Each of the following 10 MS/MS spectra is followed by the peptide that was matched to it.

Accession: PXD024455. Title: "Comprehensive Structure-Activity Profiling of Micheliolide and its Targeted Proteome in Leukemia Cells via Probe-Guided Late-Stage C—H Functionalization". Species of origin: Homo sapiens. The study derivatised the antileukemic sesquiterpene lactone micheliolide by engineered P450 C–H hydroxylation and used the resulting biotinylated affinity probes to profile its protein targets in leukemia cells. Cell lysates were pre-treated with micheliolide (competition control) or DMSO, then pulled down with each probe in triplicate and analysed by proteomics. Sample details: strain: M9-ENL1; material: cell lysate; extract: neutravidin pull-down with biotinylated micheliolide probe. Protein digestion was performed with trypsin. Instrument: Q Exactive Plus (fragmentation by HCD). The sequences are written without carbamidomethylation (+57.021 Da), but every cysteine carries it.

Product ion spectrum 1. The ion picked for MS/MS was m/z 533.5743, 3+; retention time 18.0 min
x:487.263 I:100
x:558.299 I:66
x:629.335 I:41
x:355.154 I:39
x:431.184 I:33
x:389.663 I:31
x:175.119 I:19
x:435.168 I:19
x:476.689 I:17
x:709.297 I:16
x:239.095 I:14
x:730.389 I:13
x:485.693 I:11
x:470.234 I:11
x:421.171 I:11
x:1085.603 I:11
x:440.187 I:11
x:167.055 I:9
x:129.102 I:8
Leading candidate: RNHDGECTAAPTNR
ID confidence: fairly high, 90%
Molecular formula: C61H99N25O24S | Bonds covered: 6 of 13 | Protein: Nuclear pore complex protein Nup160 (NUP160, Q12769) | Observed mass: 1597.701 Da
Assigned peaks: 487.263 y4, 558.299 y5, 629.335 y6, 355.154 b6++, 175.119 y1, 435.168 b7++, 476.689 b8-H2O++, 709.297 b6, 730.389 y7, 485.693 b8++, 470.234 y4-NH3

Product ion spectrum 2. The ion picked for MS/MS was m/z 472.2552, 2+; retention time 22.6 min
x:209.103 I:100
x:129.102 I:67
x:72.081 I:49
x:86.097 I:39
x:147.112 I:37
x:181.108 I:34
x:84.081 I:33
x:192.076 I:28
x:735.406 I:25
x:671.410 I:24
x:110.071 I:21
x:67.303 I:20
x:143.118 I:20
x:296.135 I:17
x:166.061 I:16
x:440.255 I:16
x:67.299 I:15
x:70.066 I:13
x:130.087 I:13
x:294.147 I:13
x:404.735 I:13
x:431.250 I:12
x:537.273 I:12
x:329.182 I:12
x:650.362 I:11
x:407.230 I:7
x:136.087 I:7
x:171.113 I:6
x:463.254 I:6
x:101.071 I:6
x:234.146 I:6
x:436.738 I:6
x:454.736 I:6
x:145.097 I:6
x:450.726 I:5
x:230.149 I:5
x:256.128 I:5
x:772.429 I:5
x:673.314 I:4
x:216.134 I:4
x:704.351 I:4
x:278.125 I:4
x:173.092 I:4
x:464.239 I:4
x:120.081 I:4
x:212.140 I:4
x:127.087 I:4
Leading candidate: AHSIQIM(+15.99)K
ID confidence: high, 99%
Molecular formula: C40H70N12O12S | Bonds covered: 6 of 7 | Protein: Large ribosomal subunit protein eL20 (RPL18A, Q02543) | Observed mass: 942.496 Da
Assigned peaks: 209.103 b2, 129.102 y1-H2O, 86.097 immonium L/I, 147.112 y1, 181.108 a2, 84.081 immonium K-NH3, 735.406 y6, 671.410 y6-CH4SO, 110.071 immonium H, 296.135 b3, 440.255 prec-CH4SO++, 130.087 y1-NH3, 294.147 y2, 404.735 y7-CH4SO++, 537.273 b5, 329.182 int SIQ, 650.362 b6, 407.230 y3, 463.254 prec-H2O++, 101.071 immonium Q, 436.738 y7++, 230.149 y2-CH4SO, 278.125 b3-H2O

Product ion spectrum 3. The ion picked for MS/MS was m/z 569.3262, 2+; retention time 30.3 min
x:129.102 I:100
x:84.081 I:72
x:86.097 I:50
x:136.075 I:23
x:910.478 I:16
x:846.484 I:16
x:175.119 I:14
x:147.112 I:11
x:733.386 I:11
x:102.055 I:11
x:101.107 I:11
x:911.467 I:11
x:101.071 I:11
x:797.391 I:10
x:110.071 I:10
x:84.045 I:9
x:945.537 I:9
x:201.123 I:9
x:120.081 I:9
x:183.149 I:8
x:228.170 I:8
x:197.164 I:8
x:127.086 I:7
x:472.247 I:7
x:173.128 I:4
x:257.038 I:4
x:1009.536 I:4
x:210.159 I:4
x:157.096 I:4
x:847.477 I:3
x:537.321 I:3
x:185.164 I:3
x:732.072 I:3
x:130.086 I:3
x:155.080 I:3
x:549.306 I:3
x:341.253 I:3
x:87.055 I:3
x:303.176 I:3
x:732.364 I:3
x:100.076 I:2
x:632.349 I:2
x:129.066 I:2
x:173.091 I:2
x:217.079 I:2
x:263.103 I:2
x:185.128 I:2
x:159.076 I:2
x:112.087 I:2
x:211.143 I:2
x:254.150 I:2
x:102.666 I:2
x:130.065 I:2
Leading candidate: KVITM(+15.99)FVQR
ID confidence: high, 99%
Molecular formula: C51H88N14O13S | Bonds covered: 6 of 8 | Protein: X-ray repair cross-complementing protein 5 (XRCC5, P13010) | Observed mass: 1136.638 Da
Assigned peaks: 84.081 immonium K-NH3, 86.097 immonium L/I, 910.478 y7, 846.484 y7-CH4SO, 175.119 y1, 101.107 a1, 101.071 immonium Q, 797.391 y6, 84.045 immonium Q-NH3, 945.537 b8-H2O, 120.081 immonium F, 228.170 b2, 1009.536 y8, 210.159 b2-H2O, 537.321 prec-CH4SO++, 549.306 y4, 341.253 b3, 303.176 y2, 632.349 y5-CH4SO, 112.087 immonium R-NH3, 211.143 b2-NH3

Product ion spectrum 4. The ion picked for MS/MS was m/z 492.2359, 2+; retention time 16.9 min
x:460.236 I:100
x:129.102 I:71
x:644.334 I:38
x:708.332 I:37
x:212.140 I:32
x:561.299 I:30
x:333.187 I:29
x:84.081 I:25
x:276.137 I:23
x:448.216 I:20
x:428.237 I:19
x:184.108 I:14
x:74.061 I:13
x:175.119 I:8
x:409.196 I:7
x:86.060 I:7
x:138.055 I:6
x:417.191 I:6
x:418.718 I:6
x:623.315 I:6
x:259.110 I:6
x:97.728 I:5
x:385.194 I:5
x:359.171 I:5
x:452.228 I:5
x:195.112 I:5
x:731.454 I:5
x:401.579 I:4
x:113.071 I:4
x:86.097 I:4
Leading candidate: M(+15.99)KM(+15.99)IDSAR
ID confidence: high, 99%
Molecular formula: C38H70N12O14S2 | Bonds covered: 6 of 7 | Protein: DNA-dependent protein kinase catalytic subunit (PRKDC, P78527) | Observed mass: 982.457 Da
Assigned peaks: 460.236 prec-CH4SO++, 644.334 y6-CH4SO, 708.332 y6, 212.140 b2-CH4SO, 561.299 y5, 333.187 y3, 84.081 immonium K-NH3, 276.137 b2, 448.216 y4, 175.119 y1, 418.718 y7++, 259.110 b2-NH3, 86.097 immonium L/I

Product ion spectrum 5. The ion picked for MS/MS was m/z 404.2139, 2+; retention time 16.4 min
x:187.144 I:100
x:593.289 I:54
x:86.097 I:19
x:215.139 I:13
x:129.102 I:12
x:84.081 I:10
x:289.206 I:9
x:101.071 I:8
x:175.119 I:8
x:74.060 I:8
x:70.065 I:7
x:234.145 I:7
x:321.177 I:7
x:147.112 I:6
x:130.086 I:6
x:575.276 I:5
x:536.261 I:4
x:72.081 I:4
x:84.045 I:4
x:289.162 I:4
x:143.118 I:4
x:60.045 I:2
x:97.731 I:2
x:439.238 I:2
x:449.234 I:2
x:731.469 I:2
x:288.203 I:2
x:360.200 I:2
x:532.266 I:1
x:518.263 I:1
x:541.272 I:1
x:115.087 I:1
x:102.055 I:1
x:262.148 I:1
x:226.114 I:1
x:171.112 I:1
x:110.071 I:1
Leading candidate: TIGSGASSK
ID confidence: high, 99%
Molecular formula: C32H58N10O14 | Bonds covered: 5 of 8 | Protein: E3 ubiquitin-protein ligase TRIP12 (TRIP12, Q14669) | Observed mass: 806.413 Da
Assigned peaks: 187.144 a2, 593.289 y7, 86.097 immonium L/I, 215.139 b2, 129.102 y1-H2O, 84.081 immonium K-NH3, 74.060 a1, 234.145 y2, 321.177 y3, 147.112 y1, 130.086 y1-NH3, 575.276 y7-H2O, 143.118 int IG-CO, 60.045 immonium S, 449.234 y5, 171.112 int IG

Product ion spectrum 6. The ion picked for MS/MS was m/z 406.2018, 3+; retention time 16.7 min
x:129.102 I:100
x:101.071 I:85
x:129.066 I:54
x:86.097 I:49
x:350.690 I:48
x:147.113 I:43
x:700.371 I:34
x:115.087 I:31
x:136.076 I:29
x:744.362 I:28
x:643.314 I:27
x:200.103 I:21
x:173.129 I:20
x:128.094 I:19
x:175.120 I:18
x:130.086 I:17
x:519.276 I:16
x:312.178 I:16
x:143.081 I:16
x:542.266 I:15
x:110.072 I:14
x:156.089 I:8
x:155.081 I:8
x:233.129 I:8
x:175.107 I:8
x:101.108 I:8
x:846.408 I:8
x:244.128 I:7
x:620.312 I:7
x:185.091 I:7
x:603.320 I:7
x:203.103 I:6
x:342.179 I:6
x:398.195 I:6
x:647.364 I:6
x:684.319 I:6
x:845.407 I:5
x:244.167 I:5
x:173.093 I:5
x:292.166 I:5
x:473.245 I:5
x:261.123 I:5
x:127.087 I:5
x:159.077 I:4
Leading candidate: GAAATTTTTEHR
ID confidence: high, 99%
Molecular formula: C48H81N17O20 | Bonds covered: 8 of 11 | Protein: Serine/threonine-protein kinase WNK1 (WNK1, Q9H4A3) | Observed mass: 1215.584 Da
Assigned peaks: 101.071 a2, 129.066 b2, 744.362 y6, 643.314 y5, 200.103 b3, 175.120 y1, 312.178 y2, 542.266 y4, 110.072 immonium H, 244.128 int AAT, 845.407 y7

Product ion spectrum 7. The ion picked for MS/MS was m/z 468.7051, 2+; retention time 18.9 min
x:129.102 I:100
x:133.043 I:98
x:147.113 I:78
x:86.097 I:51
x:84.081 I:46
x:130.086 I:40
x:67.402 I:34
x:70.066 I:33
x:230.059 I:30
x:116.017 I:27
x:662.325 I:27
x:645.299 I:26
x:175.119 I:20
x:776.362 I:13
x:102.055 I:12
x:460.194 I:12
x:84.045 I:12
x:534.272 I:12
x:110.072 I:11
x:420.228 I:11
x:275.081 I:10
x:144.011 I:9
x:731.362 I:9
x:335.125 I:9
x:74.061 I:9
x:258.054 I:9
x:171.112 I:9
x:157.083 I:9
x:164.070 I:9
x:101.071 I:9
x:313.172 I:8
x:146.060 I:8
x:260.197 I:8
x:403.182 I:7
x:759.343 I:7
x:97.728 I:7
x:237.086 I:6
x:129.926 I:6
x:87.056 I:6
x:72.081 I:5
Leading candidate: CNQNCLK
ID confidence: high, 99%
Molecular formula: C35H61N13O13S2 | Bonds covered: 5 of 6 | Observed mass: 935.396 Da
Assigned peaks: 129.102 y1-H2O, 133.043 a1, 147.113 y1, 86.097 immonium L/I, 84.081 immonium K-NH3, 130.086 y1-NH3, 662.325 y5, 645.299 y5-NH3, 460.194 prec-NH3++, 84.045 immonium Q-NH3, 534.272 y4, 420.228 y3, 275.081 b2, 258.054 b2-NH3, 101.071 immonium Q, 260.197 y2, 759.343 y6-NH3, 87.056 immonium N

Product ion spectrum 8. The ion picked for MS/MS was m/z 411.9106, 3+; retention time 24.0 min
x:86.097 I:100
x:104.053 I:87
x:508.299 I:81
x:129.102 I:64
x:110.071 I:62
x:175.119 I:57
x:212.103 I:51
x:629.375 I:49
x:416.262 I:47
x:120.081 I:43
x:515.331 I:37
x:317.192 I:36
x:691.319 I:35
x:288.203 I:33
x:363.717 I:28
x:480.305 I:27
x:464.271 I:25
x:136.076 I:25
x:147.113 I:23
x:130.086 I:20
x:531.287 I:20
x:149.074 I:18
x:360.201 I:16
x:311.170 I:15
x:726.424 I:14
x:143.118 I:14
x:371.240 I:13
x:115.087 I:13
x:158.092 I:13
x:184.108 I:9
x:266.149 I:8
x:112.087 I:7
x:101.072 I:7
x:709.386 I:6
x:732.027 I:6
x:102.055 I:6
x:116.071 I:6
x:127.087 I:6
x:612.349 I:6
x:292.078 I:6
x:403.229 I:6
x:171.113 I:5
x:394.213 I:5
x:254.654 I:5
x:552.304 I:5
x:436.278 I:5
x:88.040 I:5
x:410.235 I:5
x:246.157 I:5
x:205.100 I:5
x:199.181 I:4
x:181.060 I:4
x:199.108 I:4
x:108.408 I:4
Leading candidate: RLTHPNVVAAR
ID confidence: high, 99%
Molecular formula: C53H92N20O14 | Bonds covered: 8 of 10 | Protein: Inhibitor of nuclear factor kappa-B kinase subunit beta (IKBKB, O14920) | Observed mass: 1232.710 Da
Assigned peaks: 86.097 immonium L/I, 508.299 b4, 110.071 immonium H, 175.119 y1, 212.103 int PN, 629.375 y6, 416.262 y4, 515.331 y5, 317.192 y3, 363.717 y7++, 480.305 a4, 360.201 b6++, 311.170 int PNV, 726.424 y7, 143.118 int VA-CO, 371.240 b3, 158.092 y1-NH3, 184.108 int PN-CO, 112.087 immonium R-NH3, 127.087 b2-NH3++, 612.349 y6-NH3, 171.113 int VA, 254.654 b4++, 246.157 y2

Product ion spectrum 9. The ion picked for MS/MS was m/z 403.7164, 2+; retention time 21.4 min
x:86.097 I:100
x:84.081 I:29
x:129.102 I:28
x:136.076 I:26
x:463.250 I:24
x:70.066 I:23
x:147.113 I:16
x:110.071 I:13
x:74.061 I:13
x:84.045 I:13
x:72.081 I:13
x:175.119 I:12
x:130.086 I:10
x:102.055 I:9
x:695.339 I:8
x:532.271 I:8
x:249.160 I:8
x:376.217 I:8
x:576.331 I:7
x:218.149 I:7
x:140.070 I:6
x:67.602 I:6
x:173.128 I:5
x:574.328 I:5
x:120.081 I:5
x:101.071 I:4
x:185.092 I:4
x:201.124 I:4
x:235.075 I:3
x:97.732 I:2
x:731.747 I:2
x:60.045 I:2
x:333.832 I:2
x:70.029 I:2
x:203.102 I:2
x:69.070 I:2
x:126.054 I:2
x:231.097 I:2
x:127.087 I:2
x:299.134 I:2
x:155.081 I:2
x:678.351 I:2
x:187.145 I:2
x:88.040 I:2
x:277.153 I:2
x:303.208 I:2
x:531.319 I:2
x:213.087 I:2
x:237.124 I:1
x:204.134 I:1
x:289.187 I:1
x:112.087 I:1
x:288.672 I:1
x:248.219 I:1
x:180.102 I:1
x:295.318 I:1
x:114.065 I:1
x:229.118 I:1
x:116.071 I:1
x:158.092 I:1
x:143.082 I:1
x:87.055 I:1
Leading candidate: ETLSSAAK
ID confidence: high, 99%
Molecular formula: C33H59N9O14 | Bonds covered: 6 of 7 | Protein: Echinoderm microtubule-associated protein-like 4 (EML4, Q9HC35) | Observed mass: 805.418 Da
Assigned peaks: 86.097 immonium L/I, 84.081 immonium K-NH3, 129.102 y1-H2O, 463.250 y5, 147.113 y1, 74.061 immonium T, 84.045 immonium E-H2O, 130.086 y1-NH3, 102.055 a1, 376.217 y4, 576.331 y6, 218.149 y2, 201.124 y2-NH3, 60.045 immonium S, 203.102 a2, 231.097 b2, 213.087 b2-H2O, 289.187 y3, 288.672 y6++, 180.102 y4-NH3++, 143.082 int AA

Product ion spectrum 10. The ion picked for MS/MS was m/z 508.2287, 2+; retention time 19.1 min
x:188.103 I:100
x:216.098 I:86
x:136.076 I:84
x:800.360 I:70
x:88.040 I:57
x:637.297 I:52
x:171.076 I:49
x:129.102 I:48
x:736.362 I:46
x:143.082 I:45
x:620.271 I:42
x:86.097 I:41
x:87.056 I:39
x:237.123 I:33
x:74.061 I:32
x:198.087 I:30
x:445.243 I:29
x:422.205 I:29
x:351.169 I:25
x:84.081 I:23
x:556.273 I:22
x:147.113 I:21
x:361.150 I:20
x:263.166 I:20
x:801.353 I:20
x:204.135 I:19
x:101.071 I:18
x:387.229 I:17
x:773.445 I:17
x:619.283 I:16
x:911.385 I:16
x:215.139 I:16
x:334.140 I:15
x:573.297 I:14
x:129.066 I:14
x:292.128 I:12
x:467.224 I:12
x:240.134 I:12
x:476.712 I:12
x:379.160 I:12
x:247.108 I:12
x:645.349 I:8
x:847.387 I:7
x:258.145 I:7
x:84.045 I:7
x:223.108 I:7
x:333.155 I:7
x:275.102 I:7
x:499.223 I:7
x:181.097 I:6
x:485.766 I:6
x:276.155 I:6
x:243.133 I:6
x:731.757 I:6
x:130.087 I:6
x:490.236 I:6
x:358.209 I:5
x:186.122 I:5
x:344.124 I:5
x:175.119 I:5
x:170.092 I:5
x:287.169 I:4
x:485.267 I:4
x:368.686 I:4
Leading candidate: NTYQSAM(+15.99)GK
ID confidence: high, 99%
Molecular formula: C41H66N12O16S | Bonds covered: 6 of 8 | Protein: DNA-directed RNA polymerase II subunit RPB2 (POLR2B, P30876) | Observed mass: 1014.443 Da
Assigned peaks: 188.103 a2, 216.098 b2, 136.076 immonium Y, 800.360 y7, 637.297 y6, 129.102 y1-H2O, 736.362 y7-CH4SO, 620.271 y6-NH3, 87.056 a1, 74.061 immonium T, 198.087 b2-H2O, 445.243 y5-CH4SO, 422.205 y4, 351.169 y3, 84.081 immonium K-NH3, 147.113 y1, 361.150 b3-H2O, 204.135 y2, 101.071 immonium Q, 619.283 y6-H2O, 334.140 y3-NH3, 573.297 y6-CH4SO, 292.128 int YQ, 379.160 b3, 84.045 immonium Q-NH3, 499.223 prec-H2O++, 130.087 y1-NH3, 358.209 y4-CH4SO, 186.122 y2-H2O, 287.169 y3-CH4SO